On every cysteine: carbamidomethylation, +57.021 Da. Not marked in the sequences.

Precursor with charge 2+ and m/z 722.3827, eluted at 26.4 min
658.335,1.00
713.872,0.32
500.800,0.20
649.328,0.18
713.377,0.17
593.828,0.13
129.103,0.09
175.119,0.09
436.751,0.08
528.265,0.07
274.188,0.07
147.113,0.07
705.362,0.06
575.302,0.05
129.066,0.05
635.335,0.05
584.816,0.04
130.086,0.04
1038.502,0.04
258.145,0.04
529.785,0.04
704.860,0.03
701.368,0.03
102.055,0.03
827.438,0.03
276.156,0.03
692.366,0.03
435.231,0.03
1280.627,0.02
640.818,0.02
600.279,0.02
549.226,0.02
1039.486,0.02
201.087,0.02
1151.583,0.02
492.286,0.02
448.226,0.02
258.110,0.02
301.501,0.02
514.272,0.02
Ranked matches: {"GAEADRIRGELEK": 0.99}
Modified residues: none; Monoisotopic mass: 1442.7478 Da; Error: +2.1 ppm; Intensity explained: 52%; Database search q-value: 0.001; Measured neutral mass: 1442.751 Da
Ions assigned:
| m/z | ion |
|---|---|
| 102.055 | E immonium |
| 129.066 | b2 |
| 129.103 | y1-H2O |
| 130.086 | y1-NH3 |
| 147.113 | y1 |
| 201.087 | int(AE) |
| 258.110 | b3 |
| 258.145 | y2-H2O |
| 276.156 | y2 |
| 435.231 | b8(2+) |
| 492.286 | y8-NH3(2+) |
| 500.800 | y8(2+) |
| 528.265 | b10(2+) |
| 575.302 | y5 |
| 584.816 | b11(2+) |
| 593.828 | y10(2+) |
| 600.279 | b6 |
| 640.818 | b12-NH3(2+) |
| 649.328 | b12(2+) |
| 713.377 | p-H2O(2+) |
| 713.872 | p-NH3(2+) |
| 1038.502 | b10-NH3 |
| 1151.583 | b11-NH3 |
| 1280.627 | b12-NH3 |

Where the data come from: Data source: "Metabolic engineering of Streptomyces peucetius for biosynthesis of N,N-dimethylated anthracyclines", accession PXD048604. Organism: Streptomyces peucetius subsp. caesius. Peptides were produced with trypsin as the protease. Acquisition: HCD on Q Exactive HF.